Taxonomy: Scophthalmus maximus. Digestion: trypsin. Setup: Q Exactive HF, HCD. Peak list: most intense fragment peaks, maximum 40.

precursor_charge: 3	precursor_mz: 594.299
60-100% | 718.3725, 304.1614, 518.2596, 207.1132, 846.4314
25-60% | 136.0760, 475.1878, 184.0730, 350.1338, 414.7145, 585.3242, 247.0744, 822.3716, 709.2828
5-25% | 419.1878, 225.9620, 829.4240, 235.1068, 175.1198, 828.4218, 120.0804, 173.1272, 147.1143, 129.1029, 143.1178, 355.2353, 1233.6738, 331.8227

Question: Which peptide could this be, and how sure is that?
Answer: AYDMLDIIQSIVDER (confident, 99%)

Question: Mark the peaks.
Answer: 136.0760 [imm Y] | 175.1198 [y1] | 207.1132 [a2] | 235.1068 [b2] | 247.0744 [internal DM] | 304.1614 [y2] | 350.1338 [b3] | 355.2353 [internal IIQ] | 414.7145 [y7-H2O++] | 419.1878 [y3] | 475.1878 [internal DMLD] | 518.2596 [y4] | 709.2828 [b6] | 718.3725 [y6] | 822.3716 [b7] | 828.4218 [y7-H2O] | 846.4314 [y7]

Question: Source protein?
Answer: Propionyl-CoA carboxylase beta chain, mitochondrial (F2P81_003216, A0A6A4THU7), residues 339 to 353; number of other genes with the same peptide: 1.

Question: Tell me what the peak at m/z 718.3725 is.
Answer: For m/z 718.3725, the assignment is y6: the last 6 residues (SIVDER), charge 1+.

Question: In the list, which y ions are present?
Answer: y1, y2, y3, y4, y6 and y7.

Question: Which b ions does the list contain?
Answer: b2, b3, b6 and b7.